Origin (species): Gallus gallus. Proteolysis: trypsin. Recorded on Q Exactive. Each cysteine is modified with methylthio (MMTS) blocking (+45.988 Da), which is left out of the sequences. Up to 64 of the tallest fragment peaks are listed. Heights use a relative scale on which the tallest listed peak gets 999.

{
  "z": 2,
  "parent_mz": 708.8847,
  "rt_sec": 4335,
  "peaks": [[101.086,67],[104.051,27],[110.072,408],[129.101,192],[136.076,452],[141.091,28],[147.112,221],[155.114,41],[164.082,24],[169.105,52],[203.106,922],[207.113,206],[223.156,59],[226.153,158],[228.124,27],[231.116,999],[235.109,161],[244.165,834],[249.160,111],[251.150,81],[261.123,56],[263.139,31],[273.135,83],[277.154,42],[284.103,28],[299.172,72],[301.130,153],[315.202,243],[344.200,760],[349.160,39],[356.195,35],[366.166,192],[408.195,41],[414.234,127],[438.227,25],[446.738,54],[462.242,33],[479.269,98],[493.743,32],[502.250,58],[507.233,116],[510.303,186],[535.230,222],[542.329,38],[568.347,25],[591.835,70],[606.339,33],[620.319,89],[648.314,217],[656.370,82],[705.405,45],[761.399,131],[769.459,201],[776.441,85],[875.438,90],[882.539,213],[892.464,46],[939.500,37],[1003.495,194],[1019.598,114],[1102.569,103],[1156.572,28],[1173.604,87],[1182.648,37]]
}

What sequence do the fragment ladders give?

Neutral precursor mass: 1415.755 Da, from m/z 708.8847 at charge 2+.

From a start of water plus a proton (19.018), the y ions read from the C-terminal end:
y1 147.112: +128.094 = K
y2 244.165: +97.053 = P
y3 315.202: +71.037 = A
y5 542.329: +227.127 = a mass that would fit A + R, or L/I + N, or Q + V
y6 656.370: +114.041 = N
y7 769.459: +113.089 = L/I
y8 882.539: +113.080 = L/I
y9 1019.598: +137.059 = H
y10 1182.648: +163.050 = Y
Remaining mass between the last y ion and MH+: 234.11 = a mass that would fit A + Y, or F + S, or H + P

Series: b; read from: N-terminus; start: a proton (1.007):
b2 235.109: +234.102 = a mass that would fit A + Y, or F + S, or H + P
b4 535.230: +300.121 = a mass that would fit H + Y, or N + W
b5 648.314: +113.084 = L/I
b6 761.399: +113.085 = L/I
b7 875.438: +114.039 = N
b8 1003.495: +128.057 = Q
b9 1102.569: +99.074 = V
b10 1173.604: +71.035 = A
From the last b ion up to MH+ less water: 225.15 = a mass that would fit K + P

That gives (234.102 Da)YHLLNQVAPK; these steps do not settle the rest. L stands for leucine or isoleucine, which have the same mass.

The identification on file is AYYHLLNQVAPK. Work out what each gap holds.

234.102 Da is AY, whose residues add up to 234.100.
Whole peptide: calculated 1415.756 Da, measured 1415.755.

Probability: 99%
Peak annotations: 147.112 (y1), 244.165 (y2), 315.202 (y3), 542.329 (y5), 656.370 (y6), 769.459 (y7), 882.539 (y8), 1019.598 (y9), 510.303 (y9^2), 1182.648 (y10), 591.835 (y10^2), 235.109 (b2), 535.230 (b4), 648.314 (b5), 761.399 (b6), 875.438 (b7), 438.227 (b7^2), 1003.495 (b8), 502.250 (b8^2), 1102.569 (b9), 1173.604 (b10), 129.101 (y1-18), 226.153 (y2-18), 493.743 (b8-17^2), 1156.572 (b10-17), 207.113 (a2), 507.233 (a4), 620.319 (a5), 223.156 (internal HL-28), 251.150 (internal HL), 273.135 (internal YH-28), 299.172 (internal QVA), 301.130 (internal YH), 356.195 (internal LNQ), 110.072 (imm(H)), 136.076 (imm(Y))